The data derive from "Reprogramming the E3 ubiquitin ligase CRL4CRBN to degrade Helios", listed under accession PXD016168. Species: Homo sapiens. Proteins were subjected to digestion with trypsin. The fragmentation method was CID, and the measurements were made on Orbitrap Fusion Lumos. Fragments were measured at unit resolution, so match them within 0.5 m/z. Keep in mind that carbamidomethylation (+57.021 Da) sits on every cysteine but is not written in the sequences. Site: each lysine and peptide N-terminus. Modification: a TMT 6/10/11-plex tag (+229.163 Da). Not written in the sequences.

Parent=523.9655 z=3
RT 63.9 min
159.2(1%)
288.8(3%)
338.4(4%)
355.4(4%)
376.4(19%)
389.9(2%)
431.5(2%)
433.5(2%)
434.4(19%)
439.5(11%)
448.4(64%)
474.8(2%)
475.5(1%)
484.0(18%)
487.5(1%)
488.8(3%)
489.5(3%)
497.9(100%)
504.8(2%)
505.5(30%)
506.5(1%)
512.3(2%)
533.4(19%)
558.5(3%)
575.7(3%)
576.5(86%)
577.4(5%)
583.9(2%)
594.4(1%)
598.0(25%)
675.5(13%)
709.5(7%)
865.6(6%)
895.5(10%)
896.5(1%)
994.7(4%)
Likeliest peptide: HINDWVAEK
Confidence: 0.99
Modified residues: only the fixed ones
Chemical formula: C66[13C]8H114N16[15N]2O19
Monoisotopic mass: 1568.8717 Da
Error: +1.9 ppm
Share of listed intensity explained: 86%
Bonds covered: 6 of 8
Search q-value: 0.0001
Measured neutral mass: 1568.875 Da
Peak identities: Imm-W = 159.2 | y(3)++ = 288.8 | y(4)++ = 338.4 | b(4)++ = 355.4 | y(1) = 376.4 | y(5)++ = 431.5 | b(5)-H2O++ = 439.5 | b(5)++ = 448.4 | b(6)++ = 497.9 | y(2) = 505.5 | y(2) isotope = 506.5 | b(7)++ = 533.4 | y(3)-H2O = 558.5 | y(3) = 576.5 | b(3) = 594.4 | b(8)++ = 598.0 | y(4) = 675.5 | b(4) = 709.5 | b(5) = 895.5 | b(5) isotope = 896.5 | b(6) = 994.7